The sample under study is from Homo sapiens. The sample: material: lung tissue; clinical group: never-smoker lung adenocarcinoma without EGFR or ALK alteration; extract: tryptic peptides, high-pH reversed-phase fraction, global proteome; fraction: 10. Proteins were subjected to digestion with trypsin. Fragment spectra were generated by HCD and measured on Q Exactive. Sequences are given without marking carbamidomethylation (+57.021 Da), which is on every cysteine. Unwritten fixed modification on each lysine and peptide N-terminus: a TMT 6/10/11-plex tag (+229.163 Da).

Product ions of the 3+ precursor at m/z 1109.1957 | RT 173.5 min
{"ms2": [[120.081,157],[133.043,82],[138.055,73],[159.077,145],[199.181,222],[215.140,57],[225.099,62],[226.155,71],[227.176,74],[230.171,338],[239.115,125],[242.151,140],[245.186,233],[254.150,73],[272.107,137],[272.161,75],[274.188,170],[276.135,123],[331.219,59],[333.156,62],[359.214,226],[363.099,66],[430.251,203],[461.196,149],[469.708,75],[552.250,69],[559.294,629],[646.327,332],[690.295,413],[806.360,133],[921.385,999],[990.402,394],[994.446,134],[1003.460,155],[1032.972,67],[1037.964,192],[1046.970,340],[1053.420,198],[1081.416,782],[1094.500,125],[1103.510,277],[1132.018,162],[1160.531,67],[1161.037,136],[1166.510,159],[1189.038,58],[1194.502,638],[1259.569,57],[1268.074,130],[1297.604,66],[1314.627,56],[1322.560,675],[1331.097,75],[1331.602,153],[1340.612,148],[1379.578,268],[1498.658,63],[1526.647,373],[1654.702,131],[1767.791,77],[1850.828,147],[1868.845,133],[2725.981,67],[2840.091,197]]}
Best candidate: EAESCDCLQGFQLTHSLGGGTGSGMGTLLI [medium]; alternatively EAESCDCLQGFQLTHSLGGGTGSGMGTLLL [very low]
The sequence fits with Ile and with Leu.
Precursor neutral mass: 3324.565 Da
Identified fragments for the first candidate:
120.081 immonium F
133.043 immonium C(cam)
159.077 int GT
215.140 int LT
225.099 int HS
227.176 y2-H2O
230.171 intact tag
239.115 int TH
242.151 int LQ
245.186 y2
254.150 int GTL-H2O
272.161 int GTL
276.135 int FQ
331.219 a1
333.156 int QGF
359.214 b1
363.099 int SCD
430.251 b2
559.294 b3
646.327 b4
806.360 b5
921.385 b6
994.446 b15-H2O^2
1003.460 b15^2
1037.964 b16-H2O^2
1046.970 b16^2
1053.420 a7
1081.416 b7
1094.500 b17-H2O^2
1103.510 b17^2
1132.018 b18^2
1160.531 b19^2
1161.037 b19^2 M+1
1166.510 a8
1189.038 b20^2
1194.502 b8
1259.569 b22-NH3^2
1268.074 b22^2
1322.560 b9
1331.097 b24-H2O^2
1331.602 b24-NH3^2
1379.578 b10
1498.658 a11
1526.647 b11
1654.702 b12
1767.791 b13
1850.828 b14-H2O
1868.845 b14